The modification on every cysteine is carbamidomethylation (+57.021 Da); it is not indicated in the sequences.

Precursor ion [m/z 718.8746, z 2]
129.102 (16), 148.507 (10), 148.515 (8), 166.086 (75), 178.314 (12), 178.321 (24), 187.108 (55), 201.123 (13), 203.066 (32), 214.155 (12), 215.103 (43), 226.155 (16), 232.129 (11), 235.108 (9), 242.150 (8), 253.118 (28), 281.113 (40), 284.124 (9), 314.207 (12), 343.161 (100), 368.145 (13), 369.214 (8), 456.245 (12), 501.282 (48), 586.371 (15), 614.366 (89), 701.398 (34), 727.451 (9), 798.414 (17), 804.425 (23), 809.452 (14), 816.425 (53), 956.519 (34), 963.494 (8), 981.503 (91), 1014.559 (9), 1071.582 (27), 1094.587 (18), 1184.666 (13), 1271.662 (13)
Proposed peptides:
* DVQIPKGAFISN(deam)F | almost certain, 99%
Elemental formula: C67H101N15O20; Cleavages seen: 8 of 12; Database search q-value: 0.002; Organism: Homo sapiens; Measured neutral mass: 1435.735 Da; Order not shown by the fragments: D1-V2, P5-A8
Matched peaks: 166.09 [y1] | 187.11 [a2] | 201.12 [IS internal] | 203.07 [SN(deam) internal] | 214.16 [QI-28 internal] | 215.10 [b2] | 226.16 [PK internal] | 242.15 [QI internal] | 281.11 [y2] | 343.16 [b3] | 368.15 [y3] | 456.25 [b4] | 501.28 [PKGAF internal] | 614.37 [PKGAFI internal] | 809.45 [b8] | 956.52 [b9] | 963.49 [y9-18] | 981.50 [y9] | 1094.59 [y10] | 1271.66 [b12]

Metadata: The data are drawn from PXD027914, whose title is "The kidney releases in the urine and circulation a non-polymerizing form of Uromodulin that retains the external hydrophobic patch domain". This one is from Homo sapiens. The sample: method: Orbitrap Fusion Lumos, chymotrypsin digest, EThcD. Enzymatic digestion was performed using chymotrypsin. Tandem mass spectra were obtained by HCD.